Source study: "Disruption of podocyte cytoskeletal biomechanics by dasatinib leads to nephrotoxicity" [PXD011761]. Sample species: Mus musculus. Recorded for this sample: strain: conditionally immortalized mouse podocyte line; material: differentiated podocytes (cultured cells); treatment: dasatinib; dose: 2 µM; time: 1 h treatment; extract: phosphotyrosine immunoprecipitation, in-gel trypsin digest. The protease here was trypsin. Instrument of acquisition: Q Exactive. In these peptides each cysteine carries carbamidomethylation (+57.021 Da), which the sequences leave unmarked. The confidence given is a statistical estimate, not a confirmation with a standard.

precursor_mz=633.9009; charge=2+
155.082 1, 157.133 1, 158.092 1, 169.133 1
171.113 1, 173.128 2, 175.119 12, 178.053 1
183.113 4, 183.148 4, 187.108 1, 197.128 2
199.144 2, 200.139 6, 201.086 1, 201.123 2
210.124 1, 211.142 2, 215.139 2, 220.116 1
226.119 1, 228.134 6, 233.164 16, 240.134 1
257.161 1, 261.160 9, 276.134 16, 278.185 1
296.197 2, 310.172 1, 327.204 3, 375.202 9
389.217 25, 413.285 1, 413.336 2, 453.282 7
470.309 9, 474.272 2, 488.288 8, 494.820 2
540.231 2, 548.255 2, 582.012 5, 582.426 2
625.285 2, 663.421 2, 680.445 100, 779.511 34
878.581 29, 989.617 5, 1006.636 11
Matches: {"IFQVVPIPVVR": "confident"}
Modifications: none
Mass error: +1.0 ppm
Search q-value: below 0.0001
Protein: Cell migration-inducing and hyaluronan-binding protein (Cemip, Q8BI06)
Species: Mus musculus
Precursor neutral mass: 1265.787 Da
Peaks accounted for: 158.092 [y1-NH3] | 169.133 [int(VP-CO)] | 175.119 [y1] | 183.148 [int(PI-CO)] | 197.128 [int(VP)] | 199.144 [int(VV)] | 200.139 [int(QV-CO)] | 211.142 [int(PI)] | 228.134 [int(QV)] | 233.164 [a2] | 257.161 [y2-NH3] | 261.160 [b2] | 276.134 [int(FQ)] | 296.197 [int(VVP)] | 327.204 [int(QVV)] | 375.202 [int(FQV)] | 389.217 [b3] | 453.282 [y4-NH3] | 470.309 [y4] | 474.272 [int(FQVV)] | 488.288 [b4] | 663.421 [y6-NH3] | 680.445 [y6] | 779.511 [y7] | 878.581 [y8] | 989.617 [y9-NH3] | 1006.636 [y9]